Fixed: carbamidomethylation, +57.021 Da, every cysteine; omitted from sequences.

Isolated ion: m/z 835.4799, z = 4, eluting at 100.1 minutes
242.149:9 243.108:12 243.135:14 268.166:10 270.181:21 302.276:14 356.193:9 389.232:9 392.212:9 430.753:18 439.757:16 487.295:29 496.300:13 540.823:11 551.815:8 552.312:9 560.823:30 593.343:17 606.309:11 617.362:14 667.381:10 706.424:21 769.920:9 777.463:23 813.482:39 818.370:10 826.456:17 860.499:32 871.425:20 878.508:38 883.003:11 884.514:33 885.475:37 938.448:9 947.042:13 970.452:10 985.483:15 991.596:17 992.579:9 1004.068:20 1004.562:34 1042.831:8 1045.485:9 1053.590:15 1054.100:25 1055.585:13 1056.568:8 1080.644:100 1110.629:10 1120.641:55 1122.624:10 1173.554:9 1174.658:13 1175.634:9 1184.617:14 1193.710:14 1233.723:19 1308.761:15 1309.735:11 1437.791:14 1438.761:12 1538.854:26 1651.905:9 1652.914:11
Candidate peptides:
#1 ERPPILATIELVNGALLTEDLPVAPDLNVKK	98%
Chemical formula: C151H256N38O46
Calculated mass: 3337.8861 Da
Error: +1.3 ppm
Share of listed intensity explained: 76%
Backbone bonds with an ion: 18 of 30
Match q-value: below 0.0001
Protein: Myosin I, high molecular weight-Acanthamoeba sp (Esi_0290_0026, D7FVH2)
Residues: 1375-1405
Taxon: Ectocarpus siliculosus
Measured neutral mass: 3337.890 Da
Peak annotations:
242.149 9 internal GAL
243.108 12 internal NGA
243.135 14 internal IE
268.166 10 internal PVA
270.181 21 ?
302.276 14 ?
356.193 9 internal NGAL
389.232 9 b7++
392.212 9 ?
430.753 18 b8-H2O++
439.757 16 b8++
487.295 29 b9-H2O++
496.300 13 b9++
540.823 11 y10++
551.815 8 b10-H2O++
552.312 9 b10-NH3++
560.823 30 b10++
593.343 17 b5
606.309 11 ?
617.362 14 b11++
667.381 10 internal PDLNVK
706.424 21 b6
769.920 9 y14++
777.463 23 b7
813.482 39 y7
818.370 10 ?
826.456 17 y15++
860.499 32 b8-H2O
871.425 20 ?
878.508 38 b8
883.003 11 y16++
884.514 33 y8
885.475 37 ?
938.448 9 ?
947.042 13 y18++
970.452 10 ?
985.483 15 ?
991.596 17 b9
992.579 9 ?
1004.068 20 y19++
1004.562 34 y19++ 13C
1042.831 8 ?
1045.485 9 ?
1053.590 15 y20++
1054.100 25 y20++ 13C
1055.585 13 ?
1056.568 8 ?
1080.644 100 y10
1110.629 10 ?
1120.641 55 b10
1122.624 10 ?
1173.554 9 ?
1174.658 13 y22++
1175.634 9 ?
1184.617 14 ?
1193.710 14 y11
1233.723 19 b11
1308.761 15 y12
1309.735 11 ?
1437.791 14 y13
1438.761 12 ?
1538.854 26 y14
1651.905 9 y15
1652.914 11 y15 13C

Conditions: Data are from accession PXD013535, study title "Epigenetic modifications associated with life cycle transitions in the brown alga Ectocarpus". The sample material stems from Ectocarpus siliculosus. Sample conditions: strain: Ec32; material: histones from isolated nuclei; extract: acid-extracted histones, SDS-PAGE gel band, protease digest. Proteins were subjected to digestion with trypsin. Recorded with HCD fragmentation (instrument: Q Exactive HF-X).